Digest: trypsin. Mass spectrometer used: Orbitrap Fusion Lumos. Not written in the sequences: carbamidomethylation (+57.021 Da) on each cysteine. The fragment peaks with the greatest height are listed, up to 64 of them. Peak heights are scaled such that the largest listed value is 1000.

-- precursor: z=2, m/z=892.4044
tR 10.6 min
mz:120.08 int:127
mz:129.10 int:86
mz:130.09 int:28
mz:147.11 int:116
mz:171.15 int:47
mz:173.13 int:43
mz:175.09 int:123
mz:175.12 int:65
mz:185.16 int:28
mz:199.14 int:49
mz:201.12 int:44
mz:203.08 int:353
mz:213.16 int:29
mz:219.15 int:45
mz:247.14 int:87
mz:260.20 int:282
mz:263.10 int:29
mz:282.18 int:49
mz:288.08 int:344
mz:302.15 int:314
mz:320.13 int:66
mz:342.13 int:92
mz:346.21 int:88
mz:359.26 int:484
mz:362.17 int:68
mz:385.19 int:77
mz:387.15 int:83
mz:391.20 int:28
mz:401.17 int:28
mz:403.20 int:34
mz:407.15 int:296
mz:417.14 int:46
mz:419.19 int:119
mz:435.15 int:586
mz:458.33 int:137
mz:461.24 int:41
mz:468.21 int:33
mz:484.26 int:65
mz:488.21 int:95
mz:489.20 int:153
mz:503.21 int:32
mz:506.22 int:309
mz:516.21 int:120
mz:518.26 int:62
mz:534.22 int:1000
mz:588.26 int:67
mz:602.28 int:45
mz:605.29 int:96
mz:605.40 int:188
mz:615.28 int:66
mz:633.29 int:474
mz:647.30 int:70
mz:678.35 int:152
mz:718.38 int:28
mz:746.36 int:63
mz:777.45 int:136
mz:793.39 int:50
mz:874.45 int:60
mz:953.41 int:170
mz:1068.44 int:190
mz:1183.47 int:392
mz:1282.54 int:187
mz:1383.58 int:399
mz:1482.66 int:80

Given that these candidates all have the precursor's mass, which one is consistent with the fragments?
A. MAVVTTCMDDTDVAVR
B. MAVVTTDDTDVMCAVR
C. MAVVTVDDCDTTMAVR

C
For the b and y ions, the match counts are 6 for A, 6 for B and 11 for C.

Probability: 0.99
Matched peaks:
- 175.09: a2
- 175.12: y1
- 203.08: b2
- 302.15: b3
- 403.20: int. TMAV
- 468.21: y8-H2O++
- 484.26: b5-H2O
- 678.35: y6
- 793.39: y7
- 953.41: y8
- 1068.44: y9
- 1183.47: y10
- 1282.54: y11
- 1383.58: y12
- 1482.66: y13